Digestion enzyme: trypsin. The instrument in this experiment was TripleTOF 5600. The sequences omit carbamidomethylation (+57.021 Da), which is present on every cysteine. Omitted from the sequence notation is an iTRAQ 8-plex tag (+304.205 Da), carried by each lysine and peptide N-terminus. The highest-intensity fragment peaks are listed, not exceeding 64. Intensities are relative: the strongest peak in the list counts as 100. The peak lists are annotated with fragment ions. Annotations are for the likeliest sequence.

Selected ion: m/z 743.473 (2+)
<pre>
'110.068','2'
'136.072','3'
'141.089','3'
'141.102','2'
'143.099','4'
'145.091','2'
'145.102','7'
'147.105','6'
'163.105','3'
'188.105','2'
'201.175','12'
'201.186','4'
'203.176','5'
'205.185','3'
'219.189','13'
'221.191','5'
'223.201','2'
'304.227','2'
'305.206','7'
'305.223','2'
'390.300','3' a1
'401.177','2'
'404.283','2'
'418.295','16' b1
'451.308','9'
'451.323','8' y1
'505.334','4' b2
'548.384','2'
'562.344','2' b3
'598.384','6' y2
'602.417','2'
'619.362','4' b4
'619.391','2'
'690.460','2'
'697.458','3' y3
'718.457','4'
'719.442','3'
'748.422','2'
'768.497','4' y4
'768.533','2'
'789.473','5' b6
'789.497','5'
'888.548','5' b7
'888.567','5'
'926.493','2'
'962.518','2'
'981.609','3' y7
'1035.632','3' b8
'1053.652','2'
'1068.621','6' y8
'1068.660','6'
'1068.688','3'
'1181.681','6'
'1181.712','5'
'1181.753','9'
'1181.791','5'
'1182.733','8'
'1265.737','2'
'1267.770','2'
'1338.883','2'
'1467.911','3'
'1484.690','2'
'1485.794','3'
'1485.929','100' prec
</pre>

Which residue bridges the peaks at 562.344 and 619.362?
The step is 57.018; glycine (G) has residue mass 57.021 and matches it.

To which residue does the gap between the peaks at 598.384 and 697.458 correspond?
Observed difference: 99.074. Matching residue: valine (V). Residue mass: 99.068.

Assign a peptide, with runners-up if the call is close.
LSGGVAVFK
Assignment confidence: 99%

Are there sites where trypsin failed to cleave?
No site was missed.